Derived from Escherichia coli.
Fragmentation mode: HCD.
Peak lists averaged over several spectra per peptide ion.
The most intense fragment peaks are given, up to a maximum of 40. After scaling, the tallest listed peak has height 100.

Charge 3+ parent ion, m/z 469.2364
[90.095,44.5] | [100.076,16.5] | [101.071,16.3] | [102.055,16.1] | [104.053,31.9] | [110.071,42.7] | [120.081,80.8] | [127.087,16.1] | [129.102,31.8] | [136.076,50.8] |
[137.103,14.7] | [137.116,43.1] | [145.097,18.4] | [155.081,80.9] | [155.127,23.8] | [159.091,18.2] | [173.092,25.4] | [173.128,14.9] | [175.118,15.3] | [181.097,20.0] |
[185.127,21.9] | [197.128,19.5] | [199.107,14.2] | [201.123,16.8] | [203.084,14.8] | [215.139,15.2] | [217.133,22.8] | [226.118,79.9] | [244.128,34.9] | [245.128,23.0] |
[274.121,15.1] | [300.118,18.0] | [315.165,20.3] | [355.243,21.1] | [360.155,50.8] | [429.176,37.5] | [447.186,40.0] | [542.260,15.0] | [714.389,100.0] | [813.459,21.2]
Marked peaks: y1 +K[Label:13C(6)15N(2)] = 155.127, y3 +SI = 355.243, y6 +PFD = 714.389, y7 +V = 813.459, b2 +AT = 173.092, b3 +A = 244.128, b4 +A = 315.165, y1-H2O = 137.116, b2-H2O = 155.081, b3-H2O = 226.118, a2 = 145.097, internal SI-CO = 173.128, internal VP = 197.128, internal SI = 201.123, internal AM = 203.084, internal PF-CO = 217.133, internal PF = 245.128, internal AAM = 274.121, internal PFD = 360.155, internal PFDS = 447.186, immonium M = 104.053, immonium F = 120.081
Match: ATAAMM[Oxidation]VPFDSIK[Label:13C(6)15N(2)] - leaning / ATAAM[Oxidation]MVPFDSIK[Label:13C(6)15N(2)] - doubtful
The peaks do not settle the modification site.
Source protein: Protein YdgH (ydgH, P76177); Protein positions: 254-266